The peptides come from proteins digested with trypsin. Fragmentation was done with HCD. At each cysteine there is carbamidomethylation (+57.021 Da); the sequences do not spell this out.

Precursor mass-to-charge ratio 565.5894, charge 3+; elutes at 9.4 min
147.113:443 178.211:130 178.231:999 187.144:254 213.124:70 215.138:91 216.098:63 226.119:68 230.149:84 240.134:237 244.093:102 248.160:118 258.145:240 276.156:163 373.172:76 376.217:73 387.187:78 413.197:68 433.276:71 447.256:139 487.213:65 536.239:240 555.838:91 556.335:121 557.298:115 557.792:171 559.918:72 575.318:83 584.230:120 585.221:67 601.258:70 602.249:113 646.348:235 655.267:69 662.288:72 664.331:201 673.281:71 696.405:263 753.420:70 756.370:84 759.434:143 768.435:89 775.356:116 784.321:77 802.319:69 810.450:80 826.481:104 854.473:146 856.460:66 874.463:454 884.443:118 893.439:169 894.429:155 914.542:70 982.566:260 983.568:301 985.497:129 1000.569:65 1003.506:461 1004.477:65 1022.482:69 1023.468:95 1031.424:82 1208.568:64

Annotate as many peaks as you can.
y1 +K = 147.113, y2 +E = 276.156, y4 +ME = 536.239, y5 +K = 664.331, y7 +TQ = 893.439, y8 +E = 1022.482, y11^2 +DN[Deamidated]A = 662.288, b4 = 487.213, b5 +N[Deamidated] = 602.249, b6 +A = 673.281, b7 +E = 802.319, b9 +TQ = 1031.424, y2-H2O = 258.145, y3-H2O = 387.187, y6-NH3 = 775.356, y8-H2O = 1004.477, b2-NH3 = 226.119, b5-H2O = 584.230, b5-NH3 = 585.221, b6-H2O = 655.267, b7-H2O = 784.321, parent-NH3^3 = 559.918

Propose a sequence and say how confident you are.
KNEDN[Deamidated]AETQKMEEK
Assignment confidence: probable